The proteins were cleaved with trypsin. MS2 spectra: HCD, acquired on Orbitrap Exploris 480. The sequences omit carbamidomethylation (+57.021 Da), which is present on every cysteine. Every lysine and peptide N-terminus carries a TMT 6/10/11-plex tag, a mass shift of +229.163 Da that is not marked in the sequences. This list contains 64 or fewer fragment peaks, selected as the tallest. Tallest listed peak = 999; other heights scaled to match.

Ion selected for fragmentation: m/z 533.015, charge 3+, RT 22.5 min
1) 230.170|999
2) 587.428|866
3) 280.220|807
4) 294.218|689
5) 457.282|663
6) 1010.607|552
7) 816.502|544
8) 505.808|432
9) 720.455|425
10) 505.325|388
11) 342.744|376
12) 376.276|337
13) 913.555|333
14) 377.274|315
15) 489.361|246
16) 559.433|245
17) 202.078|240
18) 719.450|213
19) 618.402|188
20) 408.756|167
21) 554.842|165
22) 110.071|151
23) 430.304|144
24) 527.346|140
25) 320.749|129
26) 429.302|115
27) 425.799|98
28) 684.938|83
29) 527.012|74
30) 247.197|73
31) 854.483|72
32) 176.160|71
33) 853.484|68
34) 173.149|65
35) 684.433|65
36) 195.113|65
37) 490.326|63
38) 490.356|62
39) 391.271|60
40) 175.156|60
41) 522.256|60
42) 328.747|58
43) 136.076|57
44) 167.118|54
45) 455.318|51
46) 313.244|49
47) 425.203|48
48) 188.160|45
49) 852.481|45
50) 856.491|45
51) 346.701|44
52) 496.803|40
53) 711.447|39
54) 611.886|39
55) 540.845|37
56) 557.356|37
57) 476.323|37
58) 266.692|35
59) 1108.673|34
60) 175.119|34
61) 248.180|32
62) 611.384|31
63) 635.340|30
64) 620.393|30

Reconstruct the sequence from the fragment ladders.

The neutral mass of the precursor (m/z 533.015, 3+) is 1596.023 Da.

Here is the y series, read from the C-terminus and starting from water plus a proton (19.018):
y1 376.276: +357.258 = K(+229.16)
y2 489.361: +113.085 = L/I
y3 618.402: +129.041 = E
y4 719.450: +101.048 = T
y5 816.502: +97.052 = P
y6 913.555: +97.053 = P
y7 1010.607: +97.052 = P
End of the y ladder to MH+: 586.42 = K(+229.16) with the terminal +229.16

b ions: N-terminus first, starting mass one proton (1.007):
b1 587.428: +586.421 = K(+229.16) with the terminal +229.16
b? 1108.673: +521.245 = unidentified residues
From the last b ion to the whole peptide (MH+ - H2O): 470.35 = a gap that could be K(+229.16) + L/I

With a calculated mass of 1596.022 Da, KPPPTEIK is the matched peptide. Telling L from I takes more than these masses.

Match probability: 0.99
Peak labels: {"167.118": "PP-CO internal", "195.113": "PP internal", "230.170": "cleaved tag", "294.218": "b1^2", "342.744": "b2^2", "376.276": "y1", "391.271": "b3^2", "408.756": "y5^2", "425.203": "PPTE internal", "457.282": "y6^2", "489.361": "y2", "490.326": "b5^2", "496.803": "y7-H2O^2", "505.808": "y7^2", "522.256": "PPPTE internal", "527.012": "precursor-H2O^3", "527.346": "precursor-H2O^3+i", "554.842": "b6^2", "559.433": "a1", "587.428": "b1", "611.384": "b7^2", "611.886": "b7^2+i", "618.402": "y3", "635.340": "PPPTEI internal", "719.450": "y4", "816.502": "y5", "913.555": "y6", "1010.607": "y7", "1108.673": "b6"}